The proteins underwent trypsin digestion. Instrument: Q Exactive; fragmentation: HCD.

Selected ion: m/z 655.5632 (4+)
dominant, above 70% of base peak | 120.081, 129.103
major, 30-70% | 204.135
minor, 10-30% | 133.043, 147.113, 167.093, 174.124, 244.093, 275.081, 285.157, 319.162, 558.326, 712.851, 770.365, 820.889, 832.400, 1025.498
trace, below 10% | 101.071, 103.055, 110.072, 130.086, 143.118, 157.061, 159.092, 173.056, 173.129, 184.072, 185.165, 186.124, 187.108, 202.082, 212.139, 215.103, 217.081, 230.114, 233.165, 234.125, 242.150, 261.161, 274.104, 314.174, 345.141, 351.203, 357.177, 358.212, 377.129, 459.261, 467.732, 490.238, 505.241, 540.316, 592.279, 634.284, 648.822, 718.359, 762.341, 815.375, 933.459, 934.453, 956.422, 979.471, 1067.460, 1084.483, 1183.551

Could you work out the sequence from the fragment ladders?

The 4+ precursor at m/z 655.5632 corresponds to a neutral mass of 2618.224 Da.

y series, reading in from the C-terminus, initial value water plus a proton (19.018):
y1 147.113: +128.095 = K
y2 204.135: +57.022 = G
y3 319.162: +115.027 = D
y4 505.241: +186.079 = W
y5 634.284: +129.043 = E
y6 762.341: +128.057 = Q
y7 956.422: +194.081 = H(+57.02)
y8 1084.483: +128.061 = Q
y9 1183.551: +99.068 = V
MH+ minus the last y ion: 1435.68 = residues not identified by this step

Here is the b series, read from the N-terminus and starting from a proton (1.007):
b(n) 358.212: +357.205 = residues not identified by this step
b(n) 459.261: +101.049 = T
b(n) 558.326: +99.065 = V
b(n) 718.359: +160.033 = C(+57.02)
b(n) 832.400: +114.041 = N
b(n) 979.471: +147.071 = F

b 979.471 plus y 1183.551 differs from the neutral mass plus two protons by 457.22 = residues not identified by this step

Result: {357.205}TVC[Carbamidomethyl]NF{457.22}VQH[Carbamidomethyl]QEWDGK, incomplete where a mass is shown.

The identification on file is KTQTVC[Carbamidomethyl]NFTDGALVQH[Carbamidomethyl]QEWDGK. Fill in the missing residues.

Gap 357.205 -> KTQ (357.201)
Gap 457.22 -> TDGAL (457.217)
Its calculated mass is 2618.218 Da, and the precursor gives 2618.224.

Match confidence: highly likely
Marked peaks: 120.081 (imm F) | 129.103 (y1-18) | 204.135 (y2) | 133.043 (imm C(cam)) | 770.365 (y13(2+)) | 820.889 (y14(2+)) | 832.400 (b7) | 558.326 (b5) | 712.851 (y12(2+)) | 244.093 (internal DGA) | 147.113 (y1) | 275.081 (internal C[Carbamidomethyl]N) | 319.162 (y3) | 956.422 (y7) | 130.086 (y1-17) | 592.279 (y9(2+)) | 187.108 (y2-17) | 186.124 (y2-18) | 357.177 (internal DGAL) | 242.150 (internal GAL) | 540.316 (b5-18) | 101.071 (imm Q) | 718.359 (b6) | 505.241 (y4) | 459.261 (b4) | 230.114 (internal TQ) | 173.056 (internal DG) | 762.341 (y6) | 648.822 (y10(2+)) | 1084.483 (y8) | 1183.551 (y9) | 490.238 (b8(2+)) | 979.471 (b8) | 274.104 (internal TDG) | 217.081 (internal TD) | 815.375 (b7-17) | 212.139 (b2-18) | 1067.460 (y8-17) | 159.092 (imm W) | 345.141 (internal TDGA) | 634.284 (y5) | 358.212 (b3) | 110.072 (imm H)